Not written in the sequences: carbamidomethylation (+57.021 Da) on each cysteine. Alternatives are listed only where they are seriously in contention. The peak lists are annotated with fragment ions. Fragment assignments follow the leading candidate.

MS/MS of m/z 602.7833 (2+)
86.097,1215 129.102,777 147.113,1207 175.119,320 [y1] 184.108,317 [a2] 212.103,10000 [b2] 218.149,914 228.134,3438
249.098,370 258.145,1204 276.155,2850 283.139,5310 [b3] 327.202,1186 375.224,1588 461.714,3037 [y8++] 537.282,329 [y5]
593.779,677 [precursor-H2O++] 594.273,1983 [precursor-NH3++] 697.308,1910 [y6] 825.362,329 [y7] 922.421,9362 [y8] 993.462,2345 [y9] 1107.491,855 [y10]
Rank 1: PNAPQCGFSAR
Conf.: 90%
Calculated monoisotopic mass: 1203.5455 Da; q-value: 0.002; Protein's organism: Pseudomonas putida; Measured neutral mass: 1203.552 Da; Residues the ladder does not order: G7-A10

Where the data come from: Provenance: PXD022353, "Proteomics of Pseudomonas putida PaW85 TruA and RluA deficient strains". Sample organism: Pseudomonas putida KT2440. Recorded for this sample: strain: PaW85 (KT2440 isogenic); material: whole cells; genotype: wild type; medium: M9 glucose + casamino acids; time: mid-log phase. The protein sample was treated with trypsin for digestion. Analysis was carried out on LTQ Orbitrap XL.